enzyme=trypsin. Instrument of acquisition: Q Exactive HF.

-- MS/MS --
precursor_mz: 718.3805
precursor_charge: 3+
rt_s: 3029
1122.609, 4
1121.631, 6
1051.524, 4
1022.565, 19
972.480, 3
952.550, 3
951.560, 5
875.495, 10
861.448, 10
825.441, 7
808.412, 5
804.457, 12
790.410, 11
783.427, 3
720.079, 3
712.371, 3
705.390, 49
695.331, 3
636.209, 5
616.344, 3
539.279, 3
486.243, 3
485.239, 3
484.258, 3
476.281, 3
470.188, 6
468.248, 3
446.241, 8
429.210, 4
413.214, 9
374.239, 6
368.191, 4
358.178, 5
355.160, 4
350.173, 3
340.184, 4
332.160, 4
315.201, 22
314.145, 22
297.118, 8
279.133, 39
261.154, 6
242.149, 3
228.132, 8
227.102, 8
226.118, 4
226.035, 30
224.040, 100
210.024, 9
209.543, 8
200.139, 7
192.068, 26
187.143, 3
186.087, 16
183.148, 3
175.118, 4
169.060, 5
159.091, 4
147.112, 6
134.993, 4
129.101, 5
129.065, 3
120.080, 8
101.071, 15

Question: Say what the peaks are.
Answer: 101.071 is a2 | 129.065 is b2 | 129.101 is y1-H2O | 147.112 is y1 | 200.139 is y2-H2O | 242.149 is b3 | 315.201 is y3 | 429.210 is y4-NH3 | 446.241 is y4 | 485.239 is b5 | 695.331 is b7-NH3 | 790.410 is y8 | 808.412 is b8-NH3 | 825.441 is b8 | 861.448 is y9 | 972.480 is y10-NH3

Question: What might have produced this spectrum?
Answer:
1. AGLNEINLPELQAGSSIMPAK (high)

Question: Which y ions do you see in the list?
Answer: y1, y3, y4, y8 and y9.

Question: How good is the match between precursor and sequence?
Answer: The error is -0.1 ppm, given a calculated m/z of 718.3805.

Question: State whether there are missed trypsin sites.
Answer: None.

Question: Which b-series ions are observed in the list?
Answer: b2, b3, b5 and b8.